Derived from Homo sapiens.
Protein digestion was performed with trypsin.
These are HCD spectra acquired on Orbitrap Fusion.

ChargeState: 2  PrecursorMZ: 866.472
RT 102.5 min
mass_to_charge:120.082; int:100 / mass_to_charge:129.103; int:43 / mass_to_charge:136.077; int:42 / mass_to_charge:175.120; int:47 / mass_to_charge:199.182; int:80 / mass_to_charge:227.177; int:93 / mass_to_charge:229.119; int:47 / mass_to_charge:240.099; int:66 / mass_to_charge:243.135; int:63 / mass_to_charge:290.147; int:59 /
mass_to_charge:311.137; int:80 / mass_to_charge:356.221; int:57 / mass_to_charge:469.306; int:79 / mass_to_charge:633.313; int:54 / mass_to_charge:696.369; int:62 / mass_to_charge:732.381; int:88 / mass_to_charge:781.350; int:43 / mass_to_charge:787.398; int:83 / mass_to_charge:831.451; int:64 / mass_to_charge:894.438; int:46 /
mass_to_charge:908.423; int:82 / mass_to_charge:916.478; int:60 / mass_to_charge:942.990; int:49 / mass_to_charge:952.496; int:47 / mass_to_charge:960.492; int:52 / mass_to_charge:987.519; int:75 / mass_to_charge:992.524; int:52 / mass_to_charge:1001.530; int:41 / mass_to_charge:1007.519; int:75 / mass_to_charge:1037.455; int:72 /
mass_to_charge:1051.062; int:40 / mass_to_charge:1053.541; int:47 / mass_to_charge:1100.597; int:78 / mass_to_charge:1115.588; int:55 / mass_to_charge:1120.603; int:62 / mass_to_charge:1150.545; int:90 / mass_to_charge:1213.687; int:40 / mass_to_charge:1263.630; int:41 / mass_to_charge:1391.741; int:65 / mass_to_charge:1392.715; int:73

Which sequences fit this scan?
IILEIIEGMCYLHGK - 98%

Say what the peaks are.
227.177 (b(2)); 1150.545 (y(10)); 908.423 (y(8)); 199.182 (a(2)); 469.306 (b(4)); 1037.455 (y(9)); 1391.741 (b(12)); 356.221 (internal-ILE); 1115.588 (b(10)); 129.103 (y(1)-18); 136.077 (immonium Y); 1263.630 (y(11))

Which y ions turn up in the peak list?
y8, y9, y10 and y11.